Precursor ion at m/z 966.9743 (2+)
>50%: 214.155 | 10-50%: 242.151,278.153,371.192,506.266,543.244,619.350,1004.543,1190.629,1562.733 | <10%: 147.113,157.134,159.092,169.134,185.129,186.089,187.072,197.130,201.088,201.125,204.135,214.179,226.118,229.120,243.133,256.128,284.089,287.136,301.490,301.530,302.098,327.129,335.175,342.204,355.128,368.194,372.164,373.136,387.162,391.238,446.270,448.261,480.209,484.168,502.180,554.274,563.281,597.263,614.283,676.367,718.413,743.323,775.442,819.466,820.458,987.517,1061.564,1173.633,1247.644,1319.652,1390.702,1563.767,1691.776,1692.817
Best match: (cam)-ALEGDAEWGQTVLDLMK 75%
Peaks accounted for: a2 214.155 | b2 242.151 | y9 1004.543 | y10 1190.629 | y5 619.350 | y4 506.266 | b3 371.192 | b5 543.244 | y2 278.153 | y14 1562.733 | b7 743.323 | y1 147.113 | y11 1319.652 | int(EGD-18) 284.089 | y12 1390.702 | y3 391.238 | int(EGD) 302.098 | y15 1691.776 | y7 819.466 | int(EGDA) 373.136 | y6 718.413 | b6 614.283 | int(AE) 201.088 | int(LDL) 342.204 | int(LE) 243.133 | int(TV) 201.125 | y9-17 987.517 | int(LD) 229.120 | int(EG) 187.072 | imm. W 159.092 | int(GQT) 287.136 | int(GQ) 186.089

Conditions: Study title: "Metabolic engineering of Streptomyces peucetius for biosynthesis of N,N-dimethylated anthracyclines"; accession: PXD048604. Species of origin: Streptomyces peucetius subsp. caesius. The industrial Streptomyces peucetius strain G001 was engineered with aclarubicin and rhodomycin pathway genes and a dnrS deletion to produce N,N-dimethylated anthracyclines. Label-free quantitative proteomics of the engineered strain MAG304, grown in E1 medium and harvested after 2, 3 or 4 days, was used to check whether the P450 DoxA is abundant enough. The digestion used trypsin. Acquisition: HCD on Q Exactive HF.